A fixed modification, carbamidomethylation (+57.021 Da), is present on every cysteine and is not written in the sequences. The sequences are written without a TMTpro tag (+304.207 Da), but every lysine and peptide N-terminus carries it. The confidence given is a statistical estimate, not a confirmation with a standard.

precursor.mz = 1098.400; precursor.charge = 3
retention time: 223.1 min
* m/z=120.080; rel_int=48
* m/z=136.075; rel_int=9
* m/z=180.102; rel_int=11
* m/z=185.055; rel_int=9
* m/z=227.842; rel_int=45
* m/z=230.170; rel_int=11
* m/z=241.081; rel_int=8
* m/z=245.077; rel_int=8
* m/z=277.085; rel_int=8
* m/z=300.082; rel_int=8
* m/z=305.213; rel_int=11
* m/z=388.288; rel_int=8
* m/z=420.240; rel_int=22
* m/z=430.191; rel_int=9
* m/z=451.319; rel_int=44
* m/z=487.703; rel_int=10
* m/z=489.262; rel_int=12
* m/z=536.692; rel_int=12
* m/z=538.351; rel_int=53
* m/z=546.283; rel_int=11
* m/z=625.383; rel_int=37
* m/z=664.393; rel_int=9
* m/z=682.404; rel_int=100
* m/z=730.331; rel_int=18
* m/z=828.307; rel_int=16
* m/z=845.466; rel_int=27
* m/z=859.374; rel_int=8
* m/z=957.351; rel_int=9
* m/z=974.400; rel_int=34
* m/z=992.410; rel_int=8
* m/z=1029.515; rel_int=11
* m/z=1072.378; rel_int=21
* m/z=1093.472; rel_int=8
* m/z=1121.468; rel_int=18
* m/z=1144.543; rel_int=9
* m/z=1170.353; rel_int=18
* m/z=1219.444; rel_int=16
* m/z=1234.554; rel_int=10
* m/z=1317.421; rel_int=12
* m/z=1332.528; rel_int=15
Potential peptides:
- DS[+79.9663]GS[+79.9663]DEDFLM[+15.9949]EDDDDS[+79.9663]DYGSSK (98%)
Modified residues: phosphorylation on S2, phosphorylation on S4, oxidation on M10 and phosphorylation on S16
Molecular formula: C112[13C]14H190N25[15N]4O65P3S
Monoisotopic mass: 3292.1738 Da
Bonds covered: 8 of 21
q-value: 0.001
Neutral mass: 3292.178 Da
Fragment annotation: 451.319: y1 | 538.351: y2 | 625.383: y3 | 682.404: y4 | 845.466: y5 | 420.240: b1 | 1170.353: b7 | 1317.421: b8 | 664.393: y4-H2O | 1029.515: y7-H3PO4 | 1144.543: y8-H3PO4 | 489.262: b2-H3PO4 | 546.283: b3-H3PO4 | 828.307: b5-H3PO4 | 957.351: b6-H3PO4 | 1072.378: b7-H3PO4 | 1219.444: b8-H3PO4 | 1332.528: b9-H3PO4 | 245.077: int DE | 277.085: int M[+15.9949]E | 120.080: imm F | 136.075: imm Y | 305.213: intact tag

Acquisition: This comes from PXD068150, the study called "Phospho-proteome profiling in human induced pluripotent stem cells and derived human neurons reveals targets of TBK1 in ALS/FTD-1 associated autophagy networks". The origin of the sample is Homo sapiens. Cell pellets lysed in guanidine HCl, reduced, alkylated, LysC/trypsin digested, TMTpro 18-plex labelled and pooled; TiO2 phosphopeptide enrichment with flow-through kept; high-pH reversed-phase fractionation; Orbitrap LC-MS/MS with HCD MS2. Sample details: method: TMTpro 18-plex, Orbitrap HCD MS2. The peptides come from proteins digested with trypsin. Ion dissociation was performed by HCD.